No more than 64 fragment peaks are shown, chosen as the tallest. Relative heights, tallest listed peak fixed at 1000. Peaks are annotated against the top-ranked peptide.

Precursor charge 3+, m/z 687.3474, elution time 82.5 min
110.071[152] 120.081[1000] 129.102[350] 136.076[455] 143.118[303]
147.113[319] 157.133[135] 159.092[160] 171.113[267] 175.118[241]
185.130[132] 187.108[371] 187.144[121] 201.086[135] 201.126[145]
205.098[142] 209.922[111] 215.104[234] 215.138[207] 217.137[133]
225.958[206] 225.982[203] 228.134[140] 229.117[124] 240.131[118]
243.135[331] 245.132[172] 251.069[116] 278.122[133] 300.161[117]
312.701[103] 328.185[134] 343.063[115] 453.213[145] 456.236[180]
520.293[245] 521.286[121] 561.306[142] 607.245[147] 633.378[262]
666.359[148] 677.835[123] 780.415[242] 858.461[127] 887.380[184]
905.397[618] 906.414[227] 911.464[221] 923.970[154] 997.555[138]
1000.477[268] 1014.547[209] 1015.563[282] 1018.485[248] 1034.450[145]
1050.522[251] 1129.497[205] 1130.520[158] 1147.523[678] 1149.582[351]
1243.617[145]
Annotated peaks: y1 (175.12); y4 (520.29); y5 (633.38); y6 (780.42); y7 (911.46); b2 (215.10); b3 (328.19); b4 (456.24); b9 (1050.52); b10 (1149.58); a2 (187.11); immonium H (110.07)
Putative peptide: DVIQNHLTEVMM(+15.99)LLTMR
Match probability: 95%
Other possibilities: -
Chemical formula: C87H150N24O27S3
Theoretical neutral mass: 2059.0264 Da
Precursor error: -2.9 ppm
Share of listed intensity explained: 21%
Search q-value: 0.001
Measured neutral mass: 2059.020 Da
Residues the ladder does not order: D1-V2, N5-E9, L14-M16

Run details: The sample derives from Scophthalmus maximus. Peptides were generated by digestion with trypsin. These are HCD spectra acquired on Q Exactive HF.